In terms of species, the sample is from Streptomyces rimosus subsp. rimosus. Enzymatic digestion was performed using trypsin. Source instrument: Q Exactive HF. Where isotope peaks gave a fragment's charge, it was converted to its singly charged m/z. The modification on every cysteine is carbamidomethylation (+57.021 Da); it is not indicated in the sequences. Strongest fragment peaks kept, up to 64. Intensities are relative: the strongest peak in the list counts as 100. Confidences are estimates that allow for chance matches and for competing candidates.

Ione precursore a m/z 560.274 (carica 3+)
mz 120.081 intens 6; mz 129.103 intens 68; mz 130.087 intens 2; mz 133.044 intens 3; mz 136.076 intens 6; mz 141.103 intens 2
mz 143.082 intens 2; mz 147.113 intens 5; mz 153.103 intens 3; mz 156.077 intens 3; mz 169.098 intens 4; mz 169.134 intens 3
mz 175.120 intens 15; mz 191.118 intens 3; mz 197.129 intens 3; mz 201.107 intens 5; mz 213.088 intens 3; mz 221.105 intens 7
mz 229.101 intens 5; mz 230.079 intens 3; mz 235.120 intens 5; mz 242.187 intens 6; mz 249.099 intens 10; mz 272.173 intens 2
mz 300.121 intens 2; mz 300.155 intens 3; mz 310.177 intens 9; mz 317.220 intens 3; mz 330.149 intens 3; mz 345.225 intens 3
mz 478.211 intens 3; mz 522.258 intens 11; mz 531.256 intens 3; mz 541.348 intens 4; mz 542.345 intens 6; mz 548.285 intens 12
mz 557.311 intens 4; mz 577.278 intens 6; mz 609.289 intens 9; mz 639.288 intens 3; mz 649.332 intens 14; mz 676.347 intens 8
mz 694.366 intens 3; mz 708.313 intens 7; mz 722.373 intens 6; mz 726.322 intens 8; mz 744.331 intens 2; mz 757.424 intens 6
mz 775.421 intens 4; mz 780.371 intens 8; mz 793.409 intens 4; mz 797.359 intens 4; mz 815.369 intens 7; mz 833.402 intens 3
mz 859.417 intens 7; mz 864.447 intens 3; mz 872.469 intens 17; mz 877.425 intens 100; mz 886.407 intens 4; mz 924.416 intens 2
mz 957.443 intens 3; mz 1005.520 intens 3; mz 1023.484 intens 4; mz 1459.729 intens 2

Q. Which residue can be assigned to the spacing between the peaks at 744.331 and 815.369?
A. Between the peaks lies a gap of 71.038, matching alanine (A), for which the residue mass is 71.037.

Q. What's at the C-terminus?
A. The residue is lysine (K).

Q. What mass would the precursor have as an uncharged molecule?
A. A neutral mass of 1677.800 Da follows from (m/z − 1.00728) × 3.

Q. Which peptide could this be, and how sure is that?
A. HPGTYTSAAALSPDYK
Match probability: 0.99

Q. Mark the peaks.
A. 129.103 [y(1)-H2O]; 130.087 [y(1)-NH3]; 136.076 [imm. Y]; 147.113 [y(1)]; 235.120 [b(2)]; 310.177 [y(2)]; 522.258 [y(4)]; 609.289 [y(5)]; 639.288 [b(6)-H2O]; 722.373 [y(6)]; 726.322 [b(7)-H2O]; 744.331 [b(7)]; 793.409 [y(7)]; 797.359 [b(8)-H2O]; 815.369 [b(8)]; 864.447 [y(8)]; 886.407 [b(9)]; 957.443 [b(10)]

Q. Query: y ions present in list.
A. y1, y2, y4, y5, y6, y7 and y8.

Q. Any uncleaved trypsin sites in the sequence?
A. Zero.

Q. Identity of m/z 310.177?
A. The annotation at m/z 310.177 is y(2), which stands for the last 2 residues (YK), charge 1+.